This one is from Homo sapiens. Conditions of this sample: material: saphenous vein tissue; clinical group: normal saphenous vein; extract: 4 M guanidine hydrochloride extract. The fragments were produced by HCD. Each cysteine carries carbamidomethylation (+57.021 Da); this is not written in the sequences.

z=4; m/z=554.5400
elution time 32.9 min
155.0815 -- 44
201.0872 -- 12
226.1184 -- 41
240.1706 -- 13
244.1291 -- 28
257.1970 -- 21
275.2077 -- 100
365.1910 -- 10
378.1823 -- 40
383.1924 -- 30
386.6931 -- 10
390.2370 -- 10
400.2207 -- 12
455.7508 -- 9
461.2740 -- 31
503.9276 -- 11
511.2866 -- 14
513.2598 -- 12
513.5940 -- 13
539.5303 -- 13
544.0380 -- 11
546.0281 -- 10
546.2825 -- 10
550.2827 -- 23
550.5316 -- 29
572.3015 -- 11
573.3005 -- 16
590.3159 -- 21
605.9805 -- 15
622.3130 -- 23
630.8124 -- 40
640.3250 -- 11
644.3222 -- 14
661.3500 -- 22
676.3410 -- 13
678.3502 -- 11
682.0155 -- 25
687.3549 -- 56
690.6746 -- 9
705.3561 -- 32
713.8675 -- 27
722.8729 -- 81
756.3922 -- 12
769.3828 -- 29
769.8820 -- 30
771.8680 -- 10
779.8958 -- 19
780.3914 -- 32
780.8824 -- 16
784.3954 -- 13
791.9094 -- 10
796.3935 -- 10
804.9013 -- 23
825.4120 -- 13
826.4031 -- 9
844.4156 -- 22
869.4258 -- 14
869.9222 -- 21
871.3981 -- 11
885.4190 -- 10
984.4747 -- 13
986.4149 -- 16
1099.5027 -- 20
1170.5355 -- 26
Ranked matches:
1. (carb)-KLDKENALDRAEQAEADKK [50%]
2. (carb)-KLDKENAIDRAEQAEADKK [50%]
I/L variants: identical fragment masses.
Precursor neutral mass: 2214.131 Da
What each peak is under the best match:
155.0815 -- 44 (none)
201.0872 -- 12 (AE internal)
226.1184 -- 41 (none)
240.1706 -- 13 (none)
244.1291 -- 28 (DK internal)
257.1970 -- 21 (a2)
275.2077 -- 100 (y2)
365.1910 -- 10 (none)
378.1823 -- 40 (none)
383.1924 -- 30 (b3-NH3)
386.6931 -- 10 (y7-NH3²⁺)
390.2370 -- 10 (y3)
400.2207 -- 12 (b3)
455.7508 -- 9 (none)
461.2740 -- 31 (y4)
503.9276 -- 11 (none)
511.2866 -- 14 (b4-NH3)
513.2598 -- 12 (none)
513.5940 -- 13 (none)
539.5303 -- 13 (none)
544.0380 -- 11 (none)
546.0281 -- 10 (none)
546.2825 -- 10 (none)
550.2827 -- 23 (precursor-NH3⁴⁺)
550.5316 -- 29 (precursor-NH3⁴⁺+i)
572.3015 -- 11 (y5-H2O)
573.3005 -- 16 (y10²⁺)
590.3159 -- 21 (y5)
605.9805 -- 15 (y16³⁺)
622.3130 -- 23 (none)
630.8124 -- 40 (y11²⁺)
640.3250 -- 11 (b5-NH3)
644.3222 -- 14 (y17³⁺)
661.3500 -- 22 (y6)
676.3410 -- 13 (none)
678.3502 -- 11 (y12-H2O²⁺)
682.0155 -- 25 (y18³⁺)
687.3549 -- 56 (y12²⁺)
690.6746 -- 9 (none)
705.3561 -- 32 (b12-NH3²⁺)
713.8675 -- 27 (b12²⁺)
722.8729 -- 81 (y13²⁺)
756.3922 -- 12 (none)
769.3828 -- 29 (b13-NH3²⁺)
769.8820 -- 30 (b13-NH3²⁺+i)
771.8680 -- 10 (none)
779.8958 -- 19 (y14²⁺)
780.3914 -- 32 (y14²⁺+i)
780.8824 -- 16 (none)
784.3954 -- 13 (none)
791.9094 -- 10 (none)
796.3935 -- 10 (none)
804.9013 -- 23 (b14-NH3²⁺)
825.4120 -- 13 (b7-NH3)
826.4031 -- 9 (none)
844.4156 -- 22 (y15²⁺)
869.4258 -- 14 (b15-NH3²⁺)
869.9222 -- 21 (b15-NH3²⁺+i)
871.3981 -- 11 (none)
885.4190 -- 10 (none)
984.4747 -- 13 (none)
986.4149 -- 16 (none)
1099.5027 -- 20 (none)
1170.5355 -- 26 (none)